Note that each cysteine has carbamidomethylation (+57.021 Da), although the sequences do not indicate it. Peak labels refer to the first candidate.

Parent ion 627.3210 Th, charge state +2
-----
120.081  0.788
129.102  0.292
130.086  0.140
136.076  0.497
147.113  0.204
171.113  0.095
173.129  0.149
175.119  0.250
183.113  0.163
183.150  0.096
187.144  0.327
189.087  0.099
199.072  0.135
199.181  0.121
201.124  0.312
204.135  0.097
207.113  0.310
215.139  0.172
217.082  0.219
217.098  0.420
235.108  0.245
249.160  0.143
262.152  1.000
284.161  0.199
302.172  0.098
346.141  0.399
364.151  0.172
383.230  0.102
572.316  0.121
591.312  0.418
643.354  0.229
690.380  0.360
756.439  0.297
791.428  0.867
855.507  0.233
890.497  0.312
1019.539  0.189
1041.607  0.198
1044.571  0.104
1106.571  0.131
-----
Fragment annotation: 120.08 = imm. F, 173.13 = internal-VT-CO, 175.12 = y1, 183.11 = internal-VT-H2O, 187.14 = internal-TL-CO, 189.09 = internal-SE-CO, 199.07 = internal-SE-H2O, 201.12 = internal-VT, 207.11 = a2, 215.14 = internal-TL, 217.08 = internal-SE, 217.10 = b2-H2O, 235.11 = b2, 262.15 = y2, 284.16 = internal-TVT-H2O, 302.17 = internal-TVT, 346.14 = b3-H2O, 364.15 = b3, 591.31 = y5, 690.38 = y6, 791.43 = y7, 890.50 = y8, 1019.54 = y9, 1106.57 = y10
Proposed sequence: FSEVTVTLDSR
Estimated probability: 99%
Chemical formula: C54H88N14O20; Monoisotopic mass: 1252.6299 Da; Precursor mass error: -2.0 ppm; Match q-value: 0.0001; Protein: Pyridoxamine 5'-phosphate oxidase family protein (pdxH, D5RES8); Protein positions: 123-133; Organism: Fusobacterium nucleatum; Precursor neutral mass: 1252.627 Da; Stretches of unproven order: T7-D9

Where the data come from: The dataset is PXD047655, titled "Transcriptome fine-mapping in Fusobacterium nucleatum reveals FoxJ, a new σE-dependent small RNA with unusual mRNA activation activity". Source organism: Fusobacterium nucleatum subsp. nucleatum ATCC 23726. The sample: strain: ATCC 23726; material: cells; genome: NZ_CP028109.1. The digest was prepared with trypsin. The fragmentation method was HCD, and the measurements were made on Orbitrap Fusion.